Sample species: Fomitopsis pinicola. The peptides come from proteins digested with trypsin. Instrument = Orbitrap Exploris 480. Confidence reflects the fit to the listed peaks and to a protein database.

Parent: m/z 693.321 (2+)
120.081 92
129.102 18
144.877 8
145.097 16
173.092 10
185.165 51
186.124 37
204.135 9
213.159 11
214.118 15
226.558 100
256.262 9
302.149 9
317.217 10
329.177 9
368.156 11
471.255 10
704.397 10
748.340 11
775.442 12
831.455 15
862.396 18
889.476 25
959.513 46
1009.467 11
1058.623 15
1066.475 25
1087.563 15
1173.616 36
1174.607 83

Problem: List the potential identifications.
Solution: ATFGFNDSDNIGK (prob. 0.99)

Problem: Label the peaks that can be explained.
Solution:
- 120.081: immonium F
- 186.124: y2-H2O
- 1066.475: y10
- 862.396: y8
- 129.102: y1-H2O
- 145.097: a2
- 748.340: y7
- 1009.467: y9
- 317.217: y3
- 173.092: b2
- 204.135: y2
- 302.149: b3-H2O